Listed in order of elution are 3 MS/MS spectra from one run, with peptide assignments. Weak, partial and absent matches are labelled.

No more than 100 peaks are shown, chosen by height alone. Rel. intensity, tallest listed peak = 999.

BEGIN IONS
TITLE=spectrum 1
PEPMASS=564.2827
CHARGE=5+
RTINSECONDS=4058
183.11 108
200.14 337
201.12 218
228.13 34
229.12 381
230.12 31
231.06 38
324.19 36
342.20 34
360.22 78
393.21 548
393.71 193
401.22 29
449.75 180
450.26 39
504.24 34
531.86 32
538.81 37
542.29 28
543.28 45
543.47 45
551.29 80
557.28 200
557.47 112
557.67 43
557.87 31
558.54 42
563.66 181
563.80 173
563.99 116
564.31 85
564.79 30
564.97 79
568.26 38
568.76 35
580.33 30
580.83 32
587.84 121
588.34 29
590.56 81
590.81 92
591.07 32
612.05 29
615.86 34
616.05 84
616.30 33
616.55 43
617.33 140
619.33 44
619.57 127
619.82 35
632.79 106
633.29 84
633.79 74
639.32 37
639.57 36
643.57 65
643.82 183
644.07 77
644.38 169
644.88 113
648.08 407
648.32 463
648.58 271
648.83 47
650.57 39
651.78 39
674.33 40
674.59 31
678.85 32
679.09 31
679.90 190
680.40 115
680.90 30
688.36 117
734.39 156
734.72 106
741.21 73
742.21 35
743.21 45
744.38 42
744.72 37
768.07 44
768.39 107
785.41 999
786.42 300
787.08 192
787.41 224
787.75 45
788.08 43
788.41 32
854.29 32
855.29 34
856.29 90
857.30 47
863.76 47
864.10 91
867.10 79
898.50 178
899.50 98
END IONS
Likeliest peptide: N[+0.9840]IDDGTSDRPYSHALVAGIDRYPRK
ID confidence: 0.80
Competing matches: NIDDGTSDRPYSHALVAGIDRYPRK as its M+1 isotope, 0.10
Ion assignments under the best match: 229.12 = b2; 201.12 = a2; 787.08 = y21+++; 679.90 = y12++; 644.38 = y11++; 734.39 = y19+++; 587.84 = y10++; 680.40 = y12++ isotope; 644.88 = y11++ isotope; 734.72 = y19+++ isotope; 360.22 = y5++; 863.76 = y23+++; 768.07 = y20+++; 230.12 = b2 isotope; 680.90 = y12++ 2nd isotope; 588.34 = y10++ isotope

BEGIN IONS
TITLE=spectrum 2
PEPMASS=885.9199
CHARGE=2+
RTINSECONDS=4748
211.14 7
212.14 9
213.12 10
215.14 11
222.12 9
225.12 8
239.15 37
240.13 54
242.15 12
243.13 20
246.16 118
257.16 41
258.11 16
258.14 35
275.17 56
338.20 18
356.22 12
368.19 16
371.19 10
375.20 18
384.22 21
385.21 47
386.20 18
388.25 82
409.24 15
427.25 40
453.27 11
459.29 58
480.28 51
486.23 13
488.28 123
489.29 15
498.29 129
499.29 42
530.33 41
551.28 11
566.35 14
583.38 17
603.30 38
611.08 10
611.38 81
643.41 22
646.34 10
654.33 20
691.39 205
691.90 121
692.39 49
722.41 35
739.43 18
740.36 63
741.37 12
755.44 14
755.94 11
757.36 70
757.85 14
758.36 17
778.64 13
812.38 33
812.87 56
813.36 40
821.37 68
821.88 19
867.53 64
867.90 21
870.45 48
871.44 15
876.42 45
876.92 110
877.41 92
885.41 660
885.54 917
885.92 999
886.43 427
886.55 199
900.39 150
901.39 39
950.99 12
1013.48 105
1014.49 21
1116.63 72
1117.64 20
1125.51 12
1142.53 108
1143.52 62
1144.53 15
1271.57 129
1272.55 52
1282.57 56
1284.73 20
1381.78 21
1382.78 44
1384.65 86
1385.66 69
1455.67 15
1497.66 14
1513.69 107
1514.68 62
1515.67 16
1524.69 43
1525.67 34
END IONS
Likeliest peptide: KQELEEIC[+57.0215]HDLEAR as its M+1 isotope
ID confidence: 0.90
Ion assignments: 900.39 = y7; 1271.57 = y10; 488.28 = y4; 246.16 = y2; 876.92 = precursor-NH3++; 1142.53 = y9; 1513.69 = y12; 1013.48 = y8; 1384.65 = y11; 757.36 = y12++; 1385.66 = y11 isotope; 821.37 = y13++; 740.36 = y6; 1143.52 = y9 isotope; 812.87 = y13-NH3++; 1282.57 = b10; 240.13 = b2-NH3; 870.45 = b7; 876.42 = precursor-H2O++; 1524.69 = b12; 499.29 = b4; 257.16 = b2; 901.39 = y7 isotope; 603.30 = y5; 239.15 = b2-H2O; 812.38 = y13-H2O++; 1014.49 = y8 isotope; 243.13 = internal-EL; 386.20 = b3; 375.20 = y3; 758.36 = y12++ 2nd isotope; 368.19 = b3-H2O; 258.11 = internal-QE; 489.29 = y4 isotope; 1144.53 = y9 2nd isotope; 757.85 = y12++ isotope; 1125.51 = y9-NH3; 741.37 = y6 isotope; 215.14 = internal-EL-CO; 225.12 = internal-EL-H2O

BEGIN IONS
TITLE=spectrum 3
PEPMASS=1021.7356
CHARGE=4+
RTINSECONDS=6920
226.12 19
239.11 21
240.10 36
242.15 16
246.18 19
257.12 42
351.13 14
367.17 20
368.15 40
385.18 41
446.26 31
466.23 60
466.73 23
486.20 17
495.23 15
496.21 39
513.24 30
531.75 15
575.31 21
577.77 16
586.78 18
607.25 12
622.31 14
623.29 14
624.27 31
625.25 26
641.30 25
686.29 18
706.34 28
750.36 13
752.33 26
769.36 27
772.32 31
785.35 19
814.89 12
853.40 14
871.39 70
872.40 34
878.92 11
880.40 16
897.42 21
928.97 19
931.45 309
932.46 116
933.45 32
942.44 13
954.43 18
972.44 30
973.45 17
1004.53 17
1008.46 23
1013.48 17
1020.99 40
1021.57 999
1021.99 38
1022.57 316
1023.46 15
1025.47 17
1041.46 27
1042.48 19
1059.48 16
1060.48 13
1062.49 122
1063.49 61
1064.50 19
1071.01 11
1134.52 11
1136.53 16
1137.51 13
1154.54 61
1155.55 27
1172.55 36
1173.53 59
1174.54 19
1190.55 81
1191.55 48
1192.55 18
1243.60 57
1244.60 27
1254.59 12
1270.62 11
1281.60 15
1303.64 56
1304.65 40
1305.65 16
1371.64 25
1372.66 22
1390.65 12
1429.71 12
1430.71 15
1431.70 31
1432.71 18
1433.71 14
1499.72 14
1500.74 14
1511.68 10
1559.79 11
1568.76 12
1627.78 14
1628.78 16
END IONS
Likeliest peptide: TQHEEFVTSLAQQQQQQQQQQQQLQMPQMEAEVK as its M+1 isotope
ID confidence: 0.70
Ion assignments: 931.45 = y8; 1062.49 = y9; 932.46 = y8 isotope; 1190.55 = y10; 871.39 = b7; 1063.49 = y9 isotope; 1154.54 = b10-H2O; 466.23 = y8++; 1173.53 = y10-NH3; 1243.60 = b11; 1303.64 = y11; 1191.55 = y10 isotope; 257.12 = internal-QQ; 385.18 = internal-QQQ; 1304.65 = y11 isotope; 496.21 = b4; 1172.55 = b10; 240.10 = b4-NH3++; 872.40 = b7 isotope; 933.45 = y8 2nd isotope; 772.32 = b6; 446.26 = y4; 1431.70 = y12; 972.44 = b8; 513.24 = internal-QQQQ; 706.34 = y6; 1041.46 = b9-H2O; 1155.55 = b10-H2O isotope; 1244.60 = b11 isotope; 625.25 = b5; 1371.64 = b12; 466.73 = y8++ isotope; 1372.66 = b12 isotope; 575.31 = y5; 367.17 = b3; 1174.54 = y10-NH3 isotope; 226.12 = internal-PQ; 1064.50 = y9 2nd isotope; 246.18 = y2; 954.43 = b8-H2O; 586.78 = b10++; 1432.71 = y12 isotope; 1192.55 = y10 2nd isotope; 486.20 = internal-PQME; 973.45 = b8 isotope; 577.77 = b10-H2O++; 242.15 = internal-QL; 1059.48 = b9; 1305.65 = y11 2nd isotope; 1628.78 = b14 isotope; 531.75 = y9++; 1433.71 = y12 2nd isotope; 853.40 = b7-H2O; 1499.72 = b13; 622.31 = b11++; 1627.78 = b14; 1500.74 = b13 isotope; 942.44 = b16++; 750.36 = b13++; 1060.48 = b9 isotope; 607.25 = b5-H2O; 1390.65 = b23++; 1134.52 = b19++

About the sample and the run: Species sampled: Homo sapiens. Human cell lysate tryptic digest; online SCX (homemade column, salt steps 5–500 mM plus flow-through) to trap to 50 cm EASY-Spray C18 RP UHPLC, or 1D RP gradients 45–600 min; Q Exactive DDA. Conditions of this sample: material: cell lysate tryptic digest; method: 1D RP UHPLC-MS/MS, 240 min gradient. Enzyme: trypsin. Spectra were acquired by HCD fragmentation.